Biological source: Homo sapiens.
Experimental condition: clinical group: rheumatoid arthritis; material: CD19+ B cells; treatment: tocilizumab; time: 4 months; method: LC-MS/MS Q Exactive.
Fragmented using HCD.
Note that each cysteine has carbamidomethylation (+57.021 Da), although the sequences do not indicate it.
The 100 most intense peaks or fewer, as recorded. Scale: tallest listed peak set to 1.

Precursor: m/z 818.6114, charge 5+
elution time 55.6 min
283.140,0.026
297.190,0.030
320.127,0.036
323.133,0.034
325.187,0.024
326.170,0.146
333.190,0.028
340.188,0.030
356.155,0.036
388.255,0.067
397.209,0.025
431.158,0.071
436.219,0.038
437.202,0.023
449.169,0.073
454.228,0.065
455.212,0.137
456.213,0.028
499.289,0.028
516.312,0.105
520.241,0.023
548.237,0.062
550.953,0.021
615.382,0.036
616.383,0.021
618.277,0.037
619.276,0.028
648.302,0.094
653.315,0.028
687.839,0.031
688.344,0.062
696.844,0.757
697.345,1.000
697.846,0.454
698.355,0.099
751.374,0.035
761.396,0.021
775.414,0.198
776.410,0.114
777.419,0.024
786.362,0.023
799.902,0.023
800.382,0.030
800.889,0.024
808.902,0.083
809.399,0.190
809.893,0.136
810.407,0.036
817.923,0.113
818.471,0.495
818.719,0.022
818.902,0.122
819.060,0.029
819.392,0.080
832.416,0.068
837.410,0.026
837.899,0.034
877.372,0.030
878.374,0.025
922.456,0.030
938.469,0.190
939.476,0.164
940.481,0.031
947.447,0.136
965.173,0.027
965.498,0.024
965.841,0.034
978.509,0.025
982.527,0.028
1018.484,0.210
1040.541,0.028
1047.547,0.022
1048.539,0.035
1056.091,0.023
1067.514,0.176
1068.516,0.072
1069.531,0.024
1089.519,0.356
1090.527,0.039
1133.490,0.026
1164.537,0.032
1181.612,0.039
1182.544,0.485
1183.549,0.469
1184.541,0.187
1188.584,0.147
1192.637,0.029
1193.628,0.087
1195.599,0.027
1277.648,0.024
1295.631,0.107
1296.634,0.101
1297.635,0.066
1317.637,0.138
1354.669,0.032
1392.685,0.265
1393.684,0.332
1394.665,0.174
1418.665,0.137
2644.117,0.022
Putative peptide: QVANSAFVERVRKRGFEVVYMTEPIDEYCVQQLK
Assignment confidence: 0.90
Modifications: only the fixed ones
Calculated monoisotopic mass: 4088.0612 Da
Matched intensity: 56%
Cleavages seen: 10 of 33
Organism: Homo sapiens
Precursor neutral mass: 4088.021 Da
Order not fixed by the main ion series: Q1-E9, R10-E23, Q32-K34
Peaks accounted for:
| m/z | ion |
|---|---|
| 388.255 | y(3) |
| 516.312 | y(4) |
| 615.382 | y(5) |
| 775.414 | y(6) |
| 938.469 | y(7) |
| 1067.514 | y(8) |
| 1182.544 | y(9) |
| 1295.631 | y(10) |
| 1392.685 | y(11) |
| 696.844 | y(11) 2+ |
| 1048.539 | y(25) 3+ |
| 499.289 | y(4)-NH3 |
| 1164.537 | y(9)-H2O |
| 687.839 | y(11)-H2O 2+ |
| 326.170 | int PID |
| 340.188 | int EPI |
| 455.212 | int EPID |
| 618.277 | int PIDEY |
| 456.213 | int EPID 13C |
| 616.383 | y(5) 13C |
| 619.276 | int PIDEY 13C |
| 697.345 | y(11) 2+ 13C |
| 697.846 | y(11) 2+ 13C2 |
| 776.410 | y(6) 13C |
| 777.419 | y(6) 13C2 |
| 939.476 | y(7) 13C |
| 940.481 | y(7) 13C2 |
| 1068.516 | y(8) 13C |
| 1183.549 | y(9) 13C |
| 1296.634 | y(10) 13C |
| 1297.635 | y(10) 13C2 |
| 1393.684 | y(11) 13C |